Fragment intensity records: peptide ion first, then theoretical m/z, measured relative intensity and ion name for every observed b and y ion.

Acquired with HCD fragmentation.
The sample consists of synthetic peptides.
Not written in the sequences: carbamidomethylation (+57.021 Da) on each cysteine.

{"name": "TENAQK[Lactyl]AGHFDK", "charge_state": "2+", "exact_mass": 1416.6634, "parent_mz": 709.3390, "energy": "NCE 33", "mz": [874.442, 1009.470, 674.326, 231.098, 603.289, 1187.580, 345.140, 147.113, 416.178, 409.208, 1073.537, 262.140, 546.267, 594.294, 537.272, 501.754], "int": [1.00, 0.93, 0.46, 0.42, 0.31, 0.30, 0.19, 0.17, 0.15, 0.14, 0.11, 0.10, 0.10, 0.10, 0.09, 0.04], "assignment": ["y7", "b9", "y6", "b2", "y5", "y10", "b3", "y1", "b4", "y3", "y9", "y2", "y4", "y10^2", "y9^2", "y8^2"]}

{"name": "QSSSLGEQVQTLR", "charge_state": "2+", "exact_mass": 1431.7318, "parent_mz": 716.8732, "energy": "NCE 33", "mz": [930.500, 175.119, 1217.648, 744.436, 1043.584, 517.309, 873.479, 216.098, 1130.616, 616.378, 288.203, 389.251, 1304.680], "int": [1.00, 0.50, 0.25, 0.23, 0.21, 0.19, 0.15, 0.15, 0.14, 0.11, 0.09, 0.08, 0.08], "assignment": ["y8", "y1", "y11", "y6", "y9", "y4", "y7", "b2", "y10", "y5", "y2", "y3", "y12"]}

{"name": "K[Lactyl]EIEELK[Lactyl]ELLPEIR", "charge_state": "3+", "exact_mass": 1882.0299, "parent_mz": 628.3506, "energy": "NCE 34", "mz": [514.298, 869.509, 288.203, 627.382, 740.466, 330.166, 443.250, 814.419, 175.119, 701.335, 572.293, 257.653, 1143.578, 417.246, 1069.625, 507.771, 685.377, 1014.535], "int": [1.00, 0.50, 0.40, 0.36, 0.36, 0.33, 0.26, 0.25, 0.22, 0.20, 0.18, 0.16, 0.11, 0.06, 0.05, 0.05, 0.05, 0.05], "assignment": ["y4", "y7", "y2", "y5", "y6", "b2", "b3", "b6", "y1", "b5", "b4", "y4^2", "b8", "y3", "y8", "b7^2", "b10^2", "b7"]}

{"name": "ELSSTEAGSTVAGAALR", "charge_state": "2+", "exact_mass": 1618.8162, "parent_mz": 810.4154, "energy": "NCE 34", "mz": [902.505, 973.543, 1102.585, 175.119, 1203.633, 558.336, 487.299, 845.484, 758.452, 1377.697, 1290.665, 243.134, 657.404, 330.166, 359.240, 288.203], "int": [1.00, 0.86, 0.47, 0.37, 0.33, 0.30, 0.27, 0.25, 0.25, 0.22, 0.20, 0.18, 0.13, 0.11, 0.10, 0.05], "assignment": ["y10", "y11", "y12", "y1", "y13", "y6", "y5", "y9", "y8", "y15", "y14", "b2", "y7", "b3", "y3", "y2"]}

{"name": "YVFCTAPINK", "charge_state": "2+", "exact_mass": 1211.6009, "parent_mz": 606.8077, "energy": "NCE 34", "mz": [322.192, 471.293, 643.377, 261.156, 950.476, 263.139, 803.408, 147.113, 542.330, 839.376], "int": [1.00, 0.99, 0.59, 0.57, 0.53, 0.51, 0.37, 0.28, 0.27, 0.23], "assignment": ["y6^2", "y4", "y6", "y2", "y8", "b2", "y7", "y1", "y5", "b7"]}

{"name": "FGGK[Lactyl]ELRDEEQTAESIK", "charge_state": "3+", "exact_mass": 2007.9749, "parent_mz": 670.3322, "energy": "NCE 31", "mz": [931.461, 931.942, 902.950, 774.381, 205.097, 147.113, 709.860, 347.229, 653.318, 648.356, 776.415, 462.235, 260.197, 547.309, 874.439, 476.271, 488.248, 617.291, 1233.575, 262.119, 552.770, 1149.527, 1361.633, 591.277, 704.361, 860.462, 1104.532, 1034.500, 430.735, 767.363, 731.844, 453.232, 975.489, 517.754, 1749.793, 296.142], "int": [1.00, 0.93, 0.36, 0.34, 0.30, 0.29, 0.15, 0.15, 0.14, 0.14, 0.11, 0.10, 0.09, 0.09, 0.08, 0.06, 0.05, 0.04, 0.04, 0.03, 0.02, 0.02, 0.02, 0.02, 0.02, 0.02, 0.02, 0.02, 0.01, 0.01, 0.01, 0.01, 0.01, 0.01, 0.01, 0.01], "assignment": ["y16^2", "b16^2", "y15^2", "y13^2", "b2", "y1", "y12^2", "y3", "y11^2", "y6", "y7", "b4", "y2", "y5", "y14^2", "y4", "b8^2", "b10^2", "b10", "b3", "b9^2", "y10", "b11", "b5", "b6", "b7", "b9", "y9", "b7^2", "b13^2", "b12^2", "y8^2", "b8", "y9^2", "b15", "b5^2"]}

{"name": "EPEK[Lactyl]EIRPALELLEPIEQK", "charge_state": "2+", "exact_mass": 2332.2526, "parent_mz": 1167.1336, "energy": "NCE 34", "mz": [614.351, 1719.916, 1590.874, 275.171, 404.214, 1364.706, 954.489, 147.113, 743.393, 1477.790, 1930.053, 1102.612, 682.856, 1235.663, 739.398, 1379.778, 969.562, 856.477, 685.304, 860.462, 1648.963, 517.298, 1535.879, 227.103, 989.565, 556.261, 618.335, 889.507, 824.985, 795.940], "int": [1.00, 0.82, 0.26, 0.23, 0.23, 0.16, 0.14, 0.13, 0.13, 0.12, 0.10, 0.09, 0.09, 0.08, 0.07, 0.07, 0.06, 0.06, 0.05, 0.05, 0.04, 0.04, 0.04, 0.04, 0.03, 0.03, 0.03, 0.03, 0.03, 0.02], "assignment": ["y5", "b14", "b13", "y2", "y3", "b11", "b7", "y1", "y6", "b12", "b16", "y18^2", "b11^2", "b10", "b12^2", "y12", "y8", "y7", "b5", "b14^2", "y14", "y4", "y13", "b2", "y16^2", "b4", "b10^2", "y15^2", "y14^2", "b13^2"]}

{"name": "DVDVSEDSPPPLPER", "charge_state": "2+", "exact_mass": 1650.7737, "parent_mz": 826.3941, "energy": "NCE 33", "mz": [805.457, 330.130, 1223.590, 892.489, 401.214, 215.103, 175.119, 708.404, 1007.516, 1136.558, 611.351, 429.198, 403.232, 516.230, 645.273], "int": [1.00, 0.88, 0.80, 0.54, 0.53, 0.47, 0.41, 0.36, 0.35, 0.22, 0.19, 0.17, 0.09, 0.08, 0.07], "assignment": ["y7", "b3", "y11", "y8", "y3", "b2", "y1", "y6", "y9", "y10", "y5", "b4", "y7^2", "b5", "b6"]}

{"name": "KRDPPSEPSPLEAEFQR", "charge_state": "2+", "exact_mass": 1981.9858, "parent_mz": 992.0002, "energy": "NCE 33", "mz": [1583.770, 400.230, 1173.590, 792.389, 810.410, 650.326, 175.119, 450.246, 285.203, 1486.717, 1333.675, 989.505, 1533.754, 1389.664, 927.953, 1808.881, 1698.797, 767.381, 1302.632, 702.859, 904.944, 1404.712, 579.289, 1076.537, 1204.632, 303.178, 681.368, 840.915, 667.341, 602.820, 587.299, 779.368, 497.283, 743.862, 546.278], "int": [1.00, 0.99, 0.38, 0.22, 0.18, 0.15, 0.12, 0.11, 0.10, 0.08, 0.08, 0.08, 0.07, 0.06, 0.06, 0.05, 0.04, 0.04, 0.03, 0.02, 0.02, 0.02, 0.02, 0.02, 0.02, 0.01, 0.01, 0.01, 0.01, 0.01, 0.01, 0.01, 0.01, 0.01, 0.01], "assignment": ["y14", "b3", "y10", "y14^2", "b7", "y5", "y1", "y3", "b2", "y13", "b12", "y8", "b14", "y12", "y16^2", "b16", "y15", "b14^2", "y11", "b13^2", "b16^2", "b13", "y4", "y9", "b11", "y2", "b6", "b15^2", "b12^2", "b11^2", "y10^2", "y6", "b4", "y13^2", "b10^2"]}

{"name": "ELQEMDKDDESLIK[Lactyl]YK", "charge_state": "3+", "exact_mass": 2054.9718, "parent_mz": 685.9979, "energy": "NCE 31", "mz": [510.292, 623.376, 310.176, 823.492, 736.460, 147.113, 907.430, 843.401, 1182.589, 713.359, 243.134, 1067.562, 778.879, 655.846, 952.535, 312.192, 371.193, 1310.684, 1425.711, 500.235, 1104.451, 1556.751, 368.734, 1233.494, 963.972, 412.250, 746.303, 552.729, 989.424, 617.251, 1320.526, 1433.610, 874.398, 255.650, 1546.694], "int": [1.00, 0.94, 0.60, 0.35, 0.29, 0.26, 0.23, 0.20, 0.19, 0.18, 0.17, 0.14, 0.13, 0.12, 0.10, 0.07, 0.07, 0.04, 0.03, 0.03, 0.03, 0.02, 0.02, 0.02, 0.02, 0.01, 0.01, 0.01, 0.01, 0.01, 0.01, 0.01, 0.01, 0.01, 0.01], "assignment": ["y3", "y4", "y2", "y6", "y5", "y1", "y14^2", "y13^2", "y9", "y11^2", "b2", "y8", "y12^2", "y10^2", "y7", "y4^2", "b3", "y10", "y11", "b4", "b9", "y12", "y5^2", "b10", "y15^2", "y6^2", "b6", "b9^2", "b8", "b10^2", "b11", "b12", "b7", "y3^2", "b13"]}